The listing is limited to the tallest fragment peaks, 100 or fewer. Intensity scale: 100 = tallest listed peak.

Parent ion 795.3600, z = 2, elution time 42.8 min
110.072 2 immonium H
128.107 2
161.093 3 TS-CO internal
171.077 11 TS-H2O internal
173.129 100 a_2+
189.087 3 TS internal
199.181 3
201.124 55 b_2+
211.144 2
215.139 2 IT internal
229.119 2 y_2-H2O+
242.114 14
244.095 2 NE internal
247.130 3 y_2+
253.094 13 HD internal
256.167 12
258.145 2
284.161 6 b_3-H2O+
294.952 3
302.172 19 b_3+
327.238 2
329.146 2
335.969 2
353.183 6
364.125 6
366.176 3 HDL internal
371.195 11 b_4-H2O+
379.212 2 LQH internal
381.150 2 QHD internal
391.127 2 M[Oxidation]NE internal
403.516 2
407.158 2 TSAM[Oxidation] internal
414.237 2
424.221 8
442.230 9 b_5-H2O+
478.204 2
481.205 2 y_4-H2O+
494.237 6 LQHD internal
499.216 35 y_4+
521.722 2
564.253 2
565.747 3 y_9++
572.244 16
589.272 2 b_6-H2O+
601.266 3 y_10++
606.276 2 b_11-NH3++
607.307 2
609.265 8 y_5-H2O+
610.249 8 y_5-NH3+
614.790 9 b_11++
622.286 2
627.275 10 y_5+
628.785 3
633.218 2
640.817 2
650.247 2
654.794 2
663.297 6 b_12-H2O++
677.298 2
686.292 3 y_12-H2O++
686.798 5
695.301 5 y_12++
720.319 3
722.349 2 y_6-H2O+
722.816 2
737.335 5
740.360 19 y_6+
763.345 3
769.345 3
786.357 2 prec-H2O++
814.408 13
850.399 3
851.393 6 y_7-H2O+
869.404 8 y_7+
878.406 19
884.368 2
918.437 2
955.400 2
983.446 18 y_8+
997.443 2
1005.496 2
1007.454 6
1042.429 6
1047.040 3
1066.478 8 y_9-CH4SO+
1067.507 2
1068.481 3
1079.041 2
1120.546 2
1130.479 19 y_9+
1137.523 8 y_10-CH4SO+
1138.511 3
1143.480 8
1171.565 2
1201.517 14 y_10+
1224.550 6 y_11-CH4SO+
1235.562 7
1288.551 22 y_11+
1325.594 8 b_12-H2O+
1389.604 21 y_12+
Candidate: SITSAM[Oxidation]NELQHDLD
Reliability: high
Mods: oxidation on M6
Elemental formula: C64H104N18O27S
Calculated mass: 1588.7039 Da
Precursor mass error: +1.0 ppm
Bonds covered: 11 of 13
Order not fixed by the main ion series: S1-I2, L13-D14

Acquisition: The sample material stems from Homo sapiens. MS/MS fragmentation: HCD.